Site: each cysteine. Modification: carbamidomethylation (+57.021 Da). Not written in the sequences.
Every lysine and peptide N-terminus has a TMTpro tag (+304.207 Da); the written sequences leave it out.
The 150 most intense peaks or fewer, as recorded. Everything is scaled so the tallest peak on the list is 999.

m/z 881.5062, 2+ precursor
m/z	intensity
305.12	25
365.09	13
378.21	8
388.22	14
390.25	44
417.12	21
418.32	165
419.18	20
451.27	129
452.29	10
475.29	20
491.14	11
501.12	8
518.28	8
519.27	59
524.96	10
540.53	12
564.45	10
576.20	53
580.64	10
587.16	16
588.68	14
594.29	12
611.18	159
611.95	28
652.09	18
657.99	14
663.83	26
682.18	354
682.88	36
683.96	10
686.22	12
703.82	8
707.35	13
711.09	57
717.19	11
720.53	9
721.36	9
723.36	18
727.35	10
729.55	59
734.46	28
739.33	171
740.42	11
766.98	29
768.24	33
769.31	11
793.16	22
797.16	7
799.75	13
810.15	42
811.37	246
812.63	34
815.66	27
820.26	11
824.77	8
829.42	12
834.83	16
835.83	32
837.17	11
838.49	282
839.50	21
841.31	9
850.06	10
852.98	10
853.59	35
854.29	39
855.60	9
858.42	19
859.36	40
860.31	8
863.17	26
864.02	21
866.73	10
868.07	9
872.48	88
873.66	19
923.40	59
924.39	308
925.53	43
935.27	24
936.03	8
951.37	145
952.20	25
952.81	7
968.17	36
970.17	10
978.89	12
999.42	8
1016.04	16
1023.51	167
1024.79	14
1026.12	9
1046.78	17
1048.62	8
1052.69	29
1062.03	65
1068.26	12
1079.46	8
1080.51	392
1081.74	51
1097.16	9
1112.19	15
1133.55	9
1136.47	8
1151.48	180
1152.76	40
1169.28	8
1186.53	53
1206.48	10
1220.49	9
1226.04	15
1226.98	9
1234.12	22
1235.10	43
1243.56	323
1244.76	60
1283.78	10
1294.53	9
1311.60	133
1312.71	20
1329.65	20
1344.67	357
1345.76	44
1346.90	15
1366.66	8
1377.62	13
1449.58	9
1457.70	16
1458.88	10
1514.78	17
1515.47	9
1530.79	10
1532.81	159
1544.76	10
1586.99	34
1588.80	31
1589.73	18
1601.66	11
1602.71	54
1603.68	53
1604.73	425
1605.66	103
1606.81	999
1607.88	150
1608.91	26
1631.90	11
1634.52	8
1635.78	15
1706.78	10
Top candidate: LTGYVLEACK (almost certain)
PTMs: only the fixed ones
Molecular formula: C67[13C]14H134N14[15N]4O22S
Monoisotopic mass: 1760.9992 Da
Explained intensity: 51%
Bond coverage: 9 of 9
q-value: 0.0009
Protein: Titin (TTN, Q8WZ42)
Location: 30593-30602
Taxon: Homo sapiens
Precursor neutral mass: 1760.998 Da
Residues whose order the peaks leave open: none
Fragment matches: 390.25 = a1+; 418.32 = b1+; 419.18 = b1+ isotope; 451.27 = y1+; 452.29 = y1+ isotope; 519.27 = b2+; 576.20 = b3+; 611.18 = y2+; 682.18 = y3+; 739.33 = b4+; 740.42 = b4+ isotope; 811.37 = y4+; 838.49 = b5+; 839.50 = b5+ isotope; 872.48 = precursor-H2O++; 923.40 = a6+; 924.39 = y5+; 925.53 = y5+ isotope; 951.37 = b6+; 952.20 = b6+ isotope; 1023.51 = y6+; 1080.51 = b7+; 1151.48 = b8+; 1186.53 = y7+; 1243.56 = y8+; 1244.76 = y8+ isotope; 1311.60 = b9+; 1312.71 = b9+ isotope; 1344.67 = y9+; 1345.76 = y9+ isotope

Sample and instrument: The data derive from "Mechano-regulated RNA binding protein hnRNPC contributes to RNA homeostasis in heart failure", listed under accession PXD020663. Taxonomy: Homo sapiens. Proteins were subjected to digestion with trypsin. Mass spectrometer Orbitrap Fusion Lumos, fragmentation CID. Fragment m/z values are accurate only to about 0.5.